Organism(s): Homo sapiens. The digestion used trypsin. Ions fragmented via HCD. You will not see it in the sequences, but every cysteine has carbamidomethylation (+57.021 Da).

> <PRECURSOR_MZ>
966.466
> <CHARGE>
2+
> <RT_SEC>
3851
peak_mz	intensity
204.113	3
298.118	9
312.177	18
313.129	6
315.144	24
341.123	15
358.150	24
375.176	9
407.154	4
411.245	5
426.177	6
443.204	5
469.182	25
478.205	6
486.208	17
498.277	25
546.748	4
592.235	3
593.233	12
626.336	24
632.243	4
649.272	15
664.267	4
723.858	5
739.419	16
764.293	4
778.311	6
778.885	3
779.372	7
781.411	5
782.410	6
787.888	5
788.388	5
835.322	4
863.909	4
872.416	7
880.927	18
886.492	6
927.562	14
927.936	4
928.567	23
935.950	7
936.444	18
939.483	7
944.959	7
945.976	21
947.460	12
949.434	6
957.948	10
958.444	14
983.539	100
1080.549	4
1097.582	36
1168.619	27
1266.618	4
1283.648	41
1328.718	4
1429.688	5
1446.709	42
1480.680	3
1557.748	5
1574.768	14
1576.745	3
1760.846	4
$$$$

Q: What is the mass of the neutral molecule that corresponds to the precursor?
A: 1930.917 Da [(m/z − 1.00728) × 2].

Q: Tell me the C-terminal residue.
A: R, that is, arginine.

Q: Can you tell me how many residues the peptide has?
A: 15 residues.

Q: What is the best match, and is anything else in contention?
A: [Carbamyl]-QWQYDANPFLQSVHR
Reliability: 90%

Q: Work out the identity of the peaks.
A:
mz,ion
983.539,y8
1446.709,y12
1283.648,y11
1097.582,y9
1168.619,y10
498.277,y4
469.182,b3-NH3
315.144,WQ internal
358.150,b2
626.336,y5
880.927,y14²⁺
312.177,y2
486.208,b3
739.419,y6
341.123,b2-NH3
649.272,b4
958.444,parent-NH3²⁺ M+1
1574.768,y13
593.233,WQYD internal
957.948,parent-NH3²⁺
872.416,y14-NH3²⁺
779.372,y13-NH3²⁺
886.492,y7
478.205,WQY internal
411.245,y3
788.388,y13²⁺ M+1
1557.748,y13-NH3
1429.688,y12-NH3
723.858,y12²⁺
787.888,y13²⁺
1760.846,y14
632.243,b4-NH3
407.154,QYD internal
1266.618,y11-NH3
764.293,b5
1080.549,y9-NH3
778.885,y13-H2O²⁺

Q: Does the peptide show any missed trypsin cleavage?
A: It has none.

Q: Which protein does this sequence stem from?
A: Mediator of RNA polymerase II transcription subunit 15 (MED15, Q96RN5), residues 740 to 754.

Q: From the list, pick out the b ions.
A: b2, b3, b4 and b5.

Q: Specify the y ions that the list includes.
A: y2, y3, y4, y5, y6, y7, y8, y9, y10, y11, y12, y13 and y14.